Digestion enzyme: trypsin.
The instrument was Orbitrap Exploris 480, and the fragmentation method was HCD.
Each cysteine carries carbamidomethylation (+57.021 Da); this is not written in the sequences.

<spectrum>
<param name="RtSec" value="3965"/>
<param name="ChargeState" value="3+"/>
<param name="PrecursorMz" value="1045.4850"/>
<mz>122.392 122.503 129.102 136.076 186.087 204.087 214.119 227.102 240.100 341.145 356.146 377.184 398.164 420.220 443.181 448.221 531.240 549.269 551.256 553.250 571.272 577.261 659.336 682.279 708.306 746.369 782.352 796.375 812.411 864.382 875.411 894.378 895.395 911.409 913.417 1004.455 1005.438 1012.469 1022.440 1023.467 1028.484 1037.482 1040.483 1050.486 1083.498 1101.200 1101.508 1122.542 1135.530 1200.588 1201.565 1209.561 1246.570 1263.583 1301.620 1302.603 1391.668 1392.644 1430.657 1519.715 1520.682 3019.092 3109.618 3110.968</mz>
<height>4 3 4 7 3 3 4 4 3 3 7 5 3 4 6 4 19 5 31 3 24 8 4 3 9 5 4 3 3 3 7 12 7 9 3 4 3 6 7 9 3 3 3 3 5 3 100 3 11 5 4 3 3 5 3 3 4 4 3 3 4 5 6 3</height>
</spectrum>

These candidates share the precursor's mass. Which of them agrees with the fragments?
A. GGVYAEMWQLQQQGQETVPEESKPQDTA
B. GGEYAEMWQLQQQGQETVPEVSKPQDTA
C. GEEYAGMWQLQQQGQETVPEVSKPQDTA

The answer is GGVYAEMWQLQQQGQETVPEESKPQDTA, option A.

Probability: 0.99
Marked peaks:
136.076: immonium Y
186.087: internal-QG
214.119: b3
227.102: internal-PE
341.145: internal-PQD
356.146: internal-PEE
377.184: b4
443.181: internal-PEES
448.221: b5
531.240: y5
549.269: a6
551.256: y10^2
571.272: internal-PEESK
577.261: b6
659.336: y6
708.306: b7
746.369: y7
875.411: y8
894.378: b8
1004.455: y9
1022.440: b9
1083.498: y10-H2O
1101.508: y10
1135.530: b10
1200.588: y11
1246.570: b11-NH3
1263.583: b11
1301.620: y12
1302.603: b23^2
1430.657: y13
1519.715: b13